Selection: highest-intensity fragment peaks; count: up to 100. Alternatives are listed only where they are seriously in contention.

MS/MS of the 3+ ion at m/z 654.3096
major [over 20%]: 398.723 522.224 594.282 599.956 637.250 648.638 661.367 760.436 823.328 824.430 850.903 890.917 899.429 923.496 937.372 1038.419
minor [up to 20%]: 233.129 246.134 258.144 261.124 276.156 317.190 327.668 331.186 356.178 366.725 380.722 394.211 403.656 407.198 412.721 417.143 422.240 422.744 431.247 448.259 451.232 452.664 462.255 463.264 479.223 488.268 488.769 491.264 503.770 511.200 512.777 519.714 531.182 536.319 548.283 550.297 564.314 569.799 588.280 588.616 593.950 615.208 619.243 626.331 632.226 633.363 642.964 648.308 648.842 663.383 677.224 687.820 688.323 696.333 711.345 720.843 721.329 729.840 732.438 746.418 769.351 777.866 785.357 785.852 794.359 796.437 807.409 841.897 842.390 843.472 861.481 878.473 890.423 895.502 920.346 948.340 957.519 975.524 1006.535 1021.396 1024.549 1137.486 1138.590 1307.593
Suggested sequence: YPIEHGLVTNWEDMEK
Reliability: probable
Monoisotopic mass: 1959.9037 Da
Precursor error: +1.7 ppm
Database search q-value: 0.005
Precursor neutral mass: 1959.907 Da
Residues the ladder does not order: H5-E12, E15-K16
Fragment assignments:
a2 233.13
y2-H2O 258.14
b2 261.12
y2 276.16
y3 407.20
y4 522.22
y15+++ 599.96
precursor-H2O+++ 648.31
precursor-NH3+++ 648.64
b12-H2O++ 711.35
y12-NH3++ 721.33
y12++ 729.84
b13-NH3++ 769.35
b13++ 777.87
y13-H2O++ 785.36
y13-NH3++ 785.85
y13++ 794.36
y14-H2O++ 841.90
y14-NH3++ 842.39
y14++ 850.90
y15-H2O++ 890.42
y15-NH3++ 890.92
y15++ 899.43

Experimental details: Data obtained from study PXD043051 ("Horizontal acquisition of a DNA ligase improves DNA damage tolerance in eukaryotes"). The sample comes from Adineta vaga. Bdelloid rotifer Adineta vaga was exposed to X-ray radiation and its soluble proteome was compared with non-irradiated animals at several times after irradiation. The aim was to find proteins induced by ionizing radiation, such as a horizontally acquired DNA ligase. Experimental condition: material: whole animal soluble protein extract. Digestion of the proteins employed trypsin. Acquisition was done on timsTOF Pro.